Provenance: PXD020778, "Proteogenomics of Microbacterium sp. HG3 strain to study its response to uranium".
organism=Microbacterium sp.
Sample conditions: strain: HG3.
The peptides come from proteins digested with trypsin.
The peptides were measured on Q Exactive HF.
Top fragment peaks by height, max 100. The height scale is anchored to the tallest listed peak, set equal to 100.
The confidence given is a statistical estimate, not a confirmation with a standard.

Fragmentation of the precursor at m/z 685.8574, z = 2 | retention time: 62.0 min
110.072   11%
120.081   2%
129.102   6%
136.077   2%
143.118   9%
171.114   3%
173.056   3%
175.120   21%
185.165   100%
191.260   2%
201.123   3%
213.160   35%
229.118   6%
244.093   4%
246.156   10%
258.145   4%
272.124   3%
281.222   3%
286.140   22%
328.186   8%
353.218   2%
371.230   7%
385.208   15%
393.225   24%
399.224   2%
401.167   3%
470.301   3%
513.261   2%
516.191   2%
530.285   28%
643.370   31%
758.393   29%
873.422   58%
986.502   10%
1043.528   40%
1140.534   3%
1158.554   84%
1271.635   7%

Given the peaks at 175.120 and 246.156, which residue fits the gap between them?
The gap comes to 71.036. The residue that fits is alanine (A), residue mass 71.037.

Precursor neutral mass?
That works out to 1369.700 Da: (m/z − 1.00728) × 2.

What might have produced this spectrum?
  VLDGIDDIHFAR | very high

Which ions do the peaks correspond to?
175.120 is y1; 246.156 is y2; 393.225 is y3; 530.285 is y4; 643.370 is y5; 758.393 is y6; 873.422 is y7; 986.502 is y8; 1043.528 is y9; 1158.554 is y10; 1271.635 is y11; 213.160 is b2; 328.186 is b3; 385.208 is b4; 513.261 is y4-NH3; 1140.534 is y10-H2O; 185.165 is a2; 143.118 is internal-GI-CO; 171.114 is internal-GI; 173.056 is internal-DG; 201.123 is internal-LD-CO; 229.118 is internal-LD; 286.140 is internal-LDG; 399.224 is internal-LDGI; 401.167 is internal-DGID; 110.072 is immonium H; 120.081 is immonium F